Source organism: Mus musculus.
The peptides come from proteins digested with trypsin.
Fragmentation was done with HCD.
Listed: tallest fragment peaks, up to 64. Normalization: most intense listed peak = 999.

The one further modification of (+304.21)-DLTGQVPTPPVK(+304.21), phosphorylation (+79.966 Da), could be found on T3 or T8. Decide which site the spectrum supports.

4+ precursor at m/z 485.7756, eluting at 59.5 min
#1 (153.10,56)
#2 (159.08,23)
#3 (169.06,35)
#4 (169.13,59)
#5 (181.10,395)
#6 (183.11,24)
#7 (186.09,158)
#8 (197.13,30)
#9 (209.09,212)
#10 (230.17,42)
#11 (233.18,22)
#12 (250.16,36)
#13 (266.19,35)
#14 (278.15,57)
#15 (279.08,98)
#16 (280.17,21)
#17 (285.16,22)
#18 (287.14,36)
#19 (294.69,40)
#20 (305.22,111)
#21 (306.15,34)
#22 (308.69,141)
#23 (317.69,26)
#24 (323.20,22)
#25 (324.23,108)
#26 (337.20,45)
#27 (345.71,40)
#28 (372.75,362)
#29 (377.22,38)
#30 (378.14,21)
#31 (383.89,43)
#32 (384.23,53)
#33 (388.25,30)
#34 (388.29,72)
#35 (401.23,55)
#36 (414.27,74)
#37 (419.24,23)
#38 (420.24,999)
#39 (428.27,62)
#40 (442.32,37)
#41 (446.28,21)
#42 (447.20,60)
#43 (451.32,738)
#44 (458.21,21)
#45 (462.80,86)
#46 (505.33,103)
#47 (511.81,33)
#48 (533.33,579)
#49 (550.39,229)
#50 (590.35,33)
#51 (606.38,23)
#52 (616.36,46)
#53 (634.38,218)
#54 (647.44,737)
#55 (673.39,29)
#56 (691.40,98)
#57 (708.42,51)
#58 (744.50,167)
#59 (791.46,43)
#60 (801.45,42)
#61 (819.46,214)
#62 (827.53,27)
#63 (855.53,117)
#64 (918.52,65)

The site that agrees with b3 at 634.38, b4 at 691.40 and b5 at 819.46 is T8 and not T3. It sits on T8: (+304.21)-DLTGQVPT(+79.97)PPVK(+304.21).

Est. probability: 99%
Interpreted peaks: [(159.08, "int(TG)"), (169.13, "int(VP-28)"), (186.09, "int(GQ)"), (197.13, "int(VP)"), (279.08, "int(PT(+79.97))"), (285.16, "int(GQV)"), (287.14, "int(TGQ)"), (305.22, "intact tag"), (324.23, "y3^2"), (372.75, "y4^2"), (378.14, "int(VPT(+79.97))"), (414.27, "y5-98^2"), (420.24, "b1"), (451.32, "y1"), (462.80, "y6-98^2"), (505.33, "a2"), (533.33, "b2"), (550.39, "y2"), (606.38, "a3"), (616.36, "b3-18"), (634.38, "b3"), (647.44, "y3"), (673.39, "b4-18"), (691.40, "b4"), (744.50, "y4"), (791.46, "a5"), (801.45, "b5-18"), (819.46, "b5"), (827.53, "y5-98"), (918.52, "b6")]